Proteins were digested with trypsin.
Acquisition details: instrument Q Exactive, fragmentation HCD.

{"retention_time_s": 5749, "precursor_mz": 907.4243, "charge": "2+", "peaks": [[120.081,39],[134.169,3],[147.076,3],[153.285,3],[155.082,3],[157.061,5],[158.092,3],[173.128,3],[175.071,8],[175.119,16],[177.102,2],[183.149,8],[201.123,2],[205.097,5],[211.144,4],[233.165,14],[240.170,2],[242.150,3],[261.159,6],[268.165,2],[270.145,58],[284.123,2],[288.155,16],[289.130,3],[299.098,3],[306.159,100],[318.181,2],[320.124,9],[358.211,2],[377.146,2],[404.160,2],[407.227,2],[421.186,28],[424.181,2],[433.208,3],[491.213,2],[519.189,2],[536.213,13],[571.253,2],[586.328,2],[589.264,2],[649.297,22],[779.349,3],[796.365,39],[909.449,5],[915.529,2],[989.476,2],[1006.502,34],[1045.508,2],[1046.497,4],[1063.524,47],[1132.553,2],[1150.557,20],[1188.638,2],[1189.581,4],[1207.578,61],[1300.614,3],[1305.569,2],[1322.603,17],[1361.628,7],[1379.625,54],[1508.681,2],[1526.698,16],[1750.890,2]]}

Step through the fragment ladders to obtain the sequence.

The neutral mass is 1812.834 Da for the 2+ precursor at m/z 907.4243.

y series read C-terminus first; origin at water plus a proton (19.018):
y1 175.119: +156.101 = R
y2 306.159: +131.040 = M
y3 421.186: +115.027 = D
y4 536.213: +115.027 = D
y5 649.297: +113.084 = L/I
y6 796.365: +147.068 = F
y7 909.449: +113.084 = L/I
y8 1006.502: +97.053 = P
y9 1063.524: +57.022 = G
y10 1150.557: +87.033 = S
y11 1207.578: +57.021 = G
y12 1322.603: +115.025 = D
y13 1379.625: +57.022 = G
y14 1526.698: +147.073 = F
MH+ - last y ion: 287.14 = tentatively M + R, or T + W, order unknown

From the N-terminus, the b series, with one proton (1.007) as its origin:
b2 175.071: +174.064 = perhaps S + S
b3 288.155: +113.084 = L/I
b ion 1508.681: +1220.526 = a gap, left open
Gap from the last b ion to MH+ - H2O: 287.15 = tentatively M + R, order unknown

That gives (174.064 Da)LFGDGSGPLFLDDMR; these steps do not settle the rest. I and L are not distinguished.

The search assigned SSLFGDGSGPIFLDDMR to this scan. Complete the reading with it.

- SS: calculated 174.064, observed 174.064
Whole peptide: calculated 1812.835 Da, measured 1812.834.

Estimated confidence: near certain
Assigned peaks: 175.119 is y1; 306.159 is y2; 421.186 is y3; 536.213 is y4; 649.297 is y5; 796.365 is y6; 909.449 is y7; 1006.502 is y8; 1063.524 is y9; 1150.557 is y10; 1207.578 is y11; 1322.603 is y12; 1379.625 is y13; 1526.698 is y14; 175.071 is b2; 288.155 is b3; 1508.681 is b15; 158.092 is y1-NH3; 289.130 is y2-NH3; 404.160 is y3-NH3; 519.189 is y4-NH3; 989.476 is y8-NH3; 1045.508 is y9-H2O; 1046.497 is y9-NH3; 1132.553 is y10-H2O; 1305.569 is y12-NH3; 157.061 is b2-H2O; 270.145 is b3-H2O; 589.264 is b6-H2O; 147.076 is a2; 155.082 is int. GP; 173.128 is int. SL-CO; 177.102 is int. FG-CO; 183.149 is int. PI-CO; 201.123 is int. SL; 205.097 is int. FG; 211.144 is int. PI; 233.165 is int. LF-CO; 261.159 is int. LF; 268.165 is int. GPI; 318.181 is int. LFG; 320.124 is int. FGD; 358.211 is int. PIF; 377.146 is int. FGDG; 433.208 is int. LFGD; 491.213 is int. FLDD; 120.081 is imm. F